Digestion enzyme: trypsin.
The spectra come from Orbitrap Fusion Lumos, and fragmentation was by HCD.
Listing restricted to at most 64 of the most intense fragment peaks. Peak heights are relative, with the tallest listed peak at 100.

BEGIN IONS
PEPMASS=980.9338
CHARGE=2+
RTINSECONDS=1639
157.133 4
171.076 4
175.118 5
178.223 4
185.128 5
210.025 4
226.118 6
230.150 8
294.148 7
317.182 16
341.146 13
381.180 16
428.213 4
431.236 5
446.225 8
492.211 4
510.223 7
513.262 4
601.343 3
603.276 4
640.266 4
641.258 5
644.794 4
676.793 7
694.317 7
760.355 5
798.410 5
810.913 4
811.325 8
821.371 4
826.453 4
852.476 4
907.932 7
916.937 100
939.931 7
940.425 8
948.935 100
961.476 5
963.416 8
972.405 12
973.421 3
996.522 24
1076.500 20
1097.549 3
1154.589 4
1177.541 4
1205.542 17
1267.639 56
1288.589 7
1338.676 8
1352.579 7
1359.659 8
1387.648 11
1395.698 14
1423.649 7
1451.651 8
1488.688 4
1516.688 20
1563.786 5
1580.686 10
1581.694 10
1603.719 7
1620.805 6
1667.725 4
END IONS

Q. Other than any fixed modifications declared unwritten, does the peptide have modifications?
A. Yes, namely oxidation on M11 and oxidation on M15.

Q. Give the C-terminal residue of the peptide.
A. K = lysine.

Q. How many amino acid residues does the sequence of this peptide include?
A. Number of residues: 16.

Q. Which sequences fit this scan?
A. LAEQAERYDEM(ox)VESM(ox)K, 0.99

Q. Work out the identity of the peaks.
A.
precursor-64^2	948.935
b9	1076.500
b13-64	1516.688
b10	1205.542
y3-64	317.182
y3	381.180
b12-64	1387.648
b13 iso1	1581.694
b13	1580.686
y4-64	446.225
y2-64	230.150
b12	1451.651
b11	1352.579
b11-64	1288.589
y4	510.223
y2	294.148
b14-64	1603.719
b11^2	676.793
a12	1423.649
b7	798.410
b2	185.128
b8	961.476
b14	1667.725
y7-64	821.371
a10	1177.541
y4-18	492.211
a2	157.133
b10^2	603.276
b5	513.262

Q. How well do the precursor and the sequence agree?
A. Error in ppm: -1.2 (calculated m/z 980.9350).

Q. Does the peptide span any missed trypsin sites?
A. 1 in total, after R7.

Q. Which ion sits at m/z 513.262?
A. m/z 513.262: b5, the first 5 residues (LAEQA), charge 1+.

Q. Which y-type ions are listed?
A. y2, y3 and y4.